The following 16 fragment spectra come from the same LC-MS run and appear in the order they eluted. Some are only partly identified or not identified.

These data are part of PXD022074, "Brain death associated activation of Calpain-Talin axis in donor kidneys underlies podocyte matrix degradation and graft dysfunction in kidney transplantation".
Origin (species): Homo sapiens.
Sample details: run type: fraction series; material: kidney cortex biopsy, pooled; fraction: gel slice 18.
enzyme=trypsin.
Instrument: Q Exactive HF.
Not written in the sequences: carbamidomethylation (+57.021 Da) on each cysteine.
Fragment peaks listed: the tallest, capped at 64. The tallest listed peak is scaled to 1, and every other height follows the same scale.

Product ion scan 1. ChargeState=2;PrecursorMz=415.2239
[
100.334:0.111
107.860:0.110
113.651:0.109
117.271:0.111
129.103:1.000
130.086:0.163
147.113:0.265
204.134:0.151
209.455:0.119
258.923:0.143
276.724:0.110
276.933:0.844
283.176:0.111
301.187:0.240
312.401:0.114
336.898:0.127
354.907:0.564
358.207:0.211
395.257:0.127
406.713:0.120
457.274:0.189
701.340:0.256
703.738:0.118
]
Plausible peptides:
#1 KEDVGPGK	99%
What each peak is: 129.10 y1-H2O+ | 130.09 y1-NH3+ | 147.11 y1+ | 204.13 y2+ | 283.18 y3-H2O+ | 301.19 y3+ | 358.21 y4+ | 406.71 p-NH3++ | 457.27 y5+ | 701.34 y7+

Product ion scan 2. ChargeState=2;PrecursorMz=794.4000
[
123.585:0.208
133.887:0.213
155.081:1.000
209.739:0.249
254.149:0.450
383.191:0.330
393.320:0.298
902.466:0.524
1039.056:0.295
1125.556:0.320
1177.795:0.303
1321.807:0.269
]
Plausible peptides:
#1 (+26.02)-AGVETTTPSKQSNNK	40%
What each peak is: 155.08 b2+ | 254.15 b3+ | 383.19 b4+ | 902.47 y8+

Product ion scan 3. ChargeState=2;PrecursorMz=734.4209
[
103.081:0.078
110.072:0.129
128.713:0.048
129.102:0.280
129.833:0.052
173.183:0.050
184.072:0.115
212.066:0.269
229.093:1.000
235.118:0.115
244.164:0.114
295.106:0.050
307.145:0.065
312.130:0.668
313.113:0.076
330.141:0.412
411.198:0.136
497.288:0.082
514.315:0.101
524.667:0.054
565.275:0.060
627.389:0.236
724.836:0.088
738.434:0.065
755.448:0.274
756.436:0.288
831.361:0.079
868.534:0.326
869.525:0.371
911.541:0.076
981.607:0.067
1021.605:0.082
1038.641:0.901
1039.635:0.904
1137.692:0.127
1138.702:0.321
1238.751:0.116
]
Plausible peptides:
#1 NNTVGLIQ(+0.98)LNRPK	70%
#2 NNTVGLIQLNRPK with an M+1 precursor	25%
Either deamidation, or the instrument picked a heavier isotope.
What each peak is for the first candidate: 129.10 y1-H2O+ | 212.07 b2-NH3+ | 229.09 b2+ | 244.16 y2+ | 312.13 b3-H2O+ | 313.11 b3-NH3+ | 330.14 b3+ | 411.20 b4-H2O+ | 497.29 y4-NH3+ | 514.32 y4+ | 627.39 y5+ | 756.44 y6+ | 869.53 y7+ | 1039.64 y9+ | 1138.70 y10+

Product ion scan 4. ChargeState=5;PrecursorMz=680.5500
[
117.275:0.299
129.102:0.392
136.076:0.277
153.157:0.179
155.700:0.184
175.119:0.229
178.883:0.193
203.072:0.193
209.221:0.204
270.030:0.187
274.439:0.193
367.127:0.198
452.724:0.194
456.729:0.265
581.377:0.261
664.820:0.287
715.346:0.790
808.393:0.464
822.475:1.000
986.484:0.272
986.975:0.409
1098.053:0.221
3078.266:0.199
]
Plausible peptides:
#1 KQQNVDQAVATLQGEGLSVTGTVCHVGKAEDR with an M+3 precursor	55%
What each peak is: 175.12 y1+ | 456.73 b8++ | 664.82 y12++ | 715.35 y13++ | 808.39 y15++ | 986.48 y19++ | 1098.05 y21-H2O++

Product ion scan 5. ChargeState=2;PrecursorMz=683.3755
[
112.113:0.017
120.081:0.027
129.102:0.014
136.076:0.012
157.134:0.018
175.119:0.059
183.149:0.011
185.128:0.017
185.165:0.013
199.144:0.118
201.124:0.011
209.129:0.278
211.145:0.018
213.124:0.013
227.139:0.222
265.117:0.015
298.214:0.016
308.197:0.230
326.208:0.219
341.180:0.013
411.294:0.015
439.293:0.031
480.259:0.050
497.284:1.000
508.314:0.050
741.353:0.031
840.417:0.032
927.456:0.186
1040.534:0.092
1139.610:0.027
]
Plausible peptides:
#1 (+26.02)-LSVISVEDPPQR	85%
What each peak is: 112.11 a1+ | 175.12 y1+ | 199.14 a2+ | 201.12 int. IS | 209.13 b2-H2O+ | 227.14 b2+ | 298.21 a3+ | 308.20 b3-H2O+ | 326.21 b3+ | 411.29 a4+ | 439.29 b4+ | 480.26 y4-NH3+ | 497.28 y4+ | 508.31 b5-H2O+ | 741.35 y6+ | 840.42 y7+ | 927.46 y8+ | 1040.53 y9+ | 1139.61 y10+

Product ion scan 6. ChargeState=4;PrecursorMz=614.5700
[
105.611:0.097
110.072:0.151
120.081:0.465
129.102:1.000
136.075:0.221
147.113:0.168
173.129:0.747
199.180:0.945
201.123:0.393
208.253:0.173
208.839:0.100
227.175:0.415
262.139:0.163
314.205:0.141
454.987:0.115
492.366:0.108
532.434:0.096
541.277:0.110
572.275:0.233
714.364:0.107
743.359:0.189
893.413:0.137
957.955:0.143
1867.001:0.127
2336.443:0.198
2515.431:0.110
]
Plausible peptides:
#1 LLSLLEKDEFKSGAHVDFYDK with an M+1 precursor	90%
What each peak is: 110.07 Imm-H | 120.08 Imm-F | 129.10 y1-H2O+ | 136.08 Imm-Y | 147.11 y1+ | 173.13 int. LS-CO | 199.18 a2+ | 201.12 int. LS | 227.18 b2+ | 262.14 y2+ | 314.21 b3+ | 572.28 y4+ | 714.36 y18+++ | 743.36 y19+++ | 893.41 y15++ | 957.96 y16++

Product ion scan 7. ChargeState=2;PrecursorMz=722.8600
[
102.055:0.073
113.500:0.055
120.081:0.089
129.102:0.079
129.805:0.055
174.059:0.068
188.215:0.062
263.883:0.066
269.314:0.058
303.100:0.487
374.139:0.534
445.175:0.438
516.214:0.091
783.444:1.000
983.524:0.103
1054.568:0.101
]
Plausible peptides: no reliable match

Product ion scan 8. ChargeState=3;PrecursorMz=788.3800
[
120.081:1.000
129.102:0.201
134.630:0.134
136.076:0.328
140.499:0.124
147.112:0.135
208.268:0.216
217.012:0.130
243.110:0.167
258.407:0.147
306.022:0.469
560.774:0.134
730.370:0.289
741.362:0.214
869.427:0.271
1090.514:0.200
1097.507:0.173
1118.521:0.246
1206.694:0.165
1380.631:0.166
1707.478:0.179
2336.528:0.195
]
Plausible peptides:
#1 GGQALRDAGYEFDICFTSVQK with an M+1 precursor	90%
What each peak is: 120.08 Imm-F | 129.10 y1-H2O+ | 136.08 Imm-Y | 147.11 y1+ | 243.11 b3+ | 869.43 y7+ | 1118.52 b11+ | 1380.63 b13+

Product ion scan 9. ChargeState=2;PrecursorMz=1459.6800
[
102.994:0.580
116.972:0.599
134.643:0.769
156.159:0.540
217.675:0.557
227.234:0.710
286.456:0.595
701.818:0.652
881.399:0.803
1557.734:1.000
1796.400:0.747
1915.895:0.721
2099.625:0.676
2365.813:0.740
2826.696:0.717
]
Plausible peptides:
#1 MQAQSNTIQGGMIGNFMNIYQQEGTR with an M+1 precursor	55%
What each peak is: 881.40 y7+ | 1557.73 y13+ | 1915.90 y17+

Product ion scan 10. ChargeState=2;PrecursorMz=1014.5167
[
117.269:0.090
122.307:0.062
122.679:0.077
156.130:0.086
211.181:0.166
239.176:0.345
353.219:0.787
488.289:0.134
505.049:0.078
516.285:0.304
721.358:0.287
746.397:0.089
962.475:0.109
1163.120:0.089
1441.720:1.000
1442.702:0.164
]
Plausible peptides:
#1 (+26.02)-VLNYAPGPLDTDMQQLAR	40%
What each peak is: 211.18 a2+ | 239.18 b2+ | 353.22 b3+ | 488.29 a4+ | 516.29 b4+ | 721.36 y13++ | 746.40 y6+ | 962.48 y8+ | 1441.72 y13+

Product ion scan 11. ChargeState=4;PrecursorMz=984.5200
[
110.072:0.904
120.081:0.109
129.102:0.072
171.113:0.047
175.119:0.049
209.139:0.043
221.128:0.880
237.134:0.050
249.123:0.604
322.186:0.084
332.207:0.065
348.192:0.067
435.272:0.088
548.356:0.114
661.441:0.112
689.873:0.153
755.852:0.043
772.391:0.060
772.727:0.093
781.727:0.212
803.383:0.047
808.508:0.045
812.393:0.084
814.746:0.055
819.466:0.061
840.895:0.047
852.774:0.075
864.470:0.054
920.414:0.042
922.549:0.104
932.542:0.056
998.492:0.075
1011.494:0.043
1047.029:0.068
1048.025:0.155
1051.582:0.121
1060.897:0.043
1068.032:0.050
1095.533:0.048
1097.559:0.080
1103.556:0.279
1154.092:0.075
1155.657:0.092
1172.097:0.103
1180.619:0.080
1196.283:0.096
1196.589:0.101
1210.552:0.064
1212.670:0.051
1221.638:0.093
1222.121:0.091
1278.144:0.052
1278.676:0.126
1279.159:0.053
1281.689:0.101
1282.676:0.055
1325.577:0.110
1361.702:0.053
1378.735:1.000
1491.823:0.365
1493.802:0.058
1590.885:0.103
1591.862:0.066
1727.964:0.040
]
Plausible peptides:
#1 TFVDQYGQRDDGKIGIVELAHVLPTEENFLLLFR with an M+2 precursor	99%
What each peak is: 110.07 Imm-H | 120.08 Imm-F | 171.11 int. IG | 175.12 y1+ | 209.14 int. HV-CO | 221.13 a2+ | 237.13 int. HV | 249.12 b2+ | 322.19 y2+ | 348.19 b3+ | 435.27 y3+ | 548.36 y4+ | 661.44 y5+ | 689.87 y11++ | 755.85 b13++ | 781.73 b21+++ | 803.38 b14-H2O++ | 808.51 y6+ | 812.39 b14++ | 814.75 b22+++ | 840.90 b15++ | 864.47 y14++ | 922.55 y7+ | 1011.49 b18++ | 1051.58 y8+ | 1068.03 b19++ | 1095.53 b9+ | 1103.56 b20++ | 1155.66 y20++ | 1172.10 b21++ | 1180.62 y9+ | 1210.55 b10+ | 1221.64 b22++ | 1278.14 b23++ | 1281.69 y10+ | 1325.58 b11+ | 1361.70 y11-NH3+ | 1378.74 y11+ | 1491.82 y12+ | 1590.89 y13+ | 1727.96 y14+

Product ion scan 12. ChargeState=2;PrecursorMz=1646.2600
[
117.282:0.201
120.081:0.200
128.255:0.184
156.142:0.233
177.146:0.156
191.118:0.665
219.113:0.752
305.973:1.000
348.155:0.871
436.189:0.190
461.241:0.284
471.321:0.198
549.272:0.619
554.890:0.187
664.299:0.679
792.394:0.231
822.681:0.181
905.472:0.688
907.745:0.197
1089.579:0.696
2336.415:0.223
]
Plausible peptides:
#1 AFELYDQDGNGYIDENELDALLKDLCEK with an M+1 precursor	60%
#2 AFELYDQDGN(+0.98)GYIDENELDALLKDLCEK	20%
#3 AFELYDQDGNGYIDEN(+0.98)ELDALLKDLCEK	5%
Either deamidation, or the instrument picked a heavier isotope.
What each peak is for the first candidate: 120.08 Imm-F | 191.12 a2+ | 219.11 b2+ | 348.16 b3+ | 436.19 y3+ | 461.24 b4+ | 549.27 y4+ | 664.30 y5+ | 792.39 y6+ | 905.47 y7+

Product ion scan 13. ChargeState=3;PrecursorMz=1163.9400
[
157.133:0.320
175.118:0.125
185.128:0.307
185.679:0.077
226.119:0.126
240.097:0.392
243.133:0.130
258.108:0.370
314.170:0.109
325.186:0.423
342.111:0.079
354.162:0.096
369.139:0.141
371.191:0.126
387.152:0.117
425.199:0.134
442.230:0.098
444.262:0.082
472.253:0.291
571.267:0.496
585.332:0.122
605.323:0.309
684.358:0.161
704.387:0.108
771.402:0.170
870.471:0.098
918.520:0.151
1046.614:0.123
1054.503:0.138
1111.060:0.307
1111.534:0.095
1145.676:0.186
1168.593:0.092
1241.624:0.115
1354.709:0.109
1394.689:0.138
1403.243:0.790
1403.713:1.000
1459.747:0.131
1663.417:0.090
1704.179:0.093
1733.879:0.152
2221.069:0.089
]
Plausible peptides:
#1 ALEQELPGAVFILCDVTQEDDVKTLVSETIR with an M+1 precursor	99%
What each peak is: 157.13 a2+ | 175.12 y1+ | 185.13 b2+ | 226.12 int. PGA | 240.10 int. EQ-H2O | 243.13 int. LE | 258.11 int. EQ | 314.17 b3+ | 325.19 int. PGAV | 369.14 int. EQE-H2O | 371.19 int. LEQ | 387.15 int. EQE | 425.20 b4-NH3+ | 442.23 b4+ | 472.25 int. PGAVF | 571.27 b5+ | 585.33 int. PGAVFI | 605.32 y5+ | 684.36 b6+ | 704.39 y6+ | 918.52 y8+ | 1046.61 y9+ | 1054.50 y18++ | 1111.06 y19++ | 1145.68 y10+ | 1354.71 y24++ | 1394.69 y25-NH3++ | 1403.24 y25++ | 1459.75 y26++ | 1733.88 y15+ | 2221.07 y19+

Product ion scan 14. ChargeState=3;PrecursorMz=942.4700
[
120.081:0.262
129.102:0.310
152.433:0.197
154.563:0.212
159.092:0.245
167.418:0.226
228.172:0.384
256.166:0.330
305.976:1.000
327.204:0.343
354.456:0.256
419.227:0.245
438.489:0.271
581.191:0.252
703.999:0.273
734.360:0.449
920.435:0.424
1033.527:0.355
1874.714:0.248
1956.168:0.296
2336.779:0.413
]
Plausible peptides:
#1 KTTFFGGNSISM(+15.99)IDYLIWPWFER with an M+1 precursor	55%
What each peak is: 120.08 Imm-F | 159.09 Imm-W | 734.36 y5+ | 920.44 y6+ | 1033.53 y7+

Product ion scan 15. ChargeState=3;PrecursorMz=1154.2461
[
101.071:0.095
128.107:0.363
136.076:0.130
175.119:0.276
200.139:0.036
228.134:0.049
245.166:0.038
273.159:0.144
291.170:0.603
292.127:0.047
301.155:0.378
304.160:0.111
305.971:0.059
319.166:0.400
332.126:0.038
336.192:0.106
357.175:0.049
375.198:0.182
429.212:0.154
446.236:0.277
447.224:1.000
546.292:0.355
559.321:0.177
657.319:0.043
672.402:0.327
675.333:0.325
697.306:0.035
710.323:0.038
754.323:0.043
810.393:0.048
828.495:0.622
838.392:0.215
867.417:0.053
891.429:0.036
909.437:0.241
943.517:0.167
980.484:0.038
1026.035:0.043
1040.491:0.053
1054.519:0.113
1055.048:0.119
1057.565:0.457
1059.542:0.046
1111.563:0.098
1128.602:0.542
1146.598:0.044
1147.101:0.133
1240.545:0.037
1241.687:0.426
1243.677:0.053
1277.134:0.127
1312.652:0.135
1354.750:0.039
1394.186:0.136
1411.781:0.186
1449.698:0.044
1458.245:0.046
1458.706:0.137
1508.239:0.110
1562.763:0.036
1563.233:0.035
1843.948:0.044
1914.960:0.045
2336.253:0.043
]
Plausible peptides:
#1 (+42.01)-LYQVEYAMEAIGHAGTCLGILANDGVLLAAER	90%
What each peak is: 101.07 Imm-Q | 128.11 a1+ | 136.08 Imm-Y | 175.12 y1+ | 200.14 int. QV-CO | 228.13 int. QV | 291.17 a2+ | 292.13 int. YQ | 301.16 b2-H2O+ | 304.16 y2+ | 319.17 b2+ | 332.13 int. AME | 357.18 int. QVE | 375.20 y3+ | 429.21 b3-H2O+ | 446.24 y4+ | 447.22 b3+ | 546.29 b4+ | 559.32 y5+ | 657.32 b5-H2O+ | 672.40 y6+ | 675.33 b5+ | 828.50 y8+ | 838.39 b6+ | 891.43 b7-H2O+ | 909.44 b7+ | 943.52 y9+ | 1026.04 y20++ | 1040.49 b8+ | 1057.57 y10+ | 1111.56 y11-NH3+ | 1128.60 y11+ | 1146.60 y23++ | 1240.55 b10+ | 1241.69 y12+ | 1354.75 y13+ | 1411.78 y14+ | 1449.70 y28-NH3++ | 1458.25 y28++ | 1508.24 b28++ | 1562.76 y30-H2O++

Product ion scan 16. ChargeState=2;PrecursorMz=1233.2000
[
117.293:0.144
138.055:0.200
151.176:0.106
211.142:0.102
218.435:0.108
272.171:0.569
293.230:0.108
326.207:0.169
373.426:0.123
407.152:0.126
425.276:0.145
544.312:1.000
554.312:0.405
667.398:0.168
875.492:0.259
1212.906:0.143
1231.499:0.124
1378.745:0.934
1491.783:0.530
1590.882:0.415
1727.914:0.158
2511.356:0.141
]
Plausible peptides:
#1 (+42.01)-IGIVELAHVLPTEENFLLLFR	40%
What each peak is: 211.14 int. LP | 326.21 b3+ | 425.28 b4+ | 554.31 b5+ | 667.40 b6+ | 875.49 b8+ | 1378.75 y11+ | 1491.78 y12+ | 1590.88 y13+ | 1727.91 y14+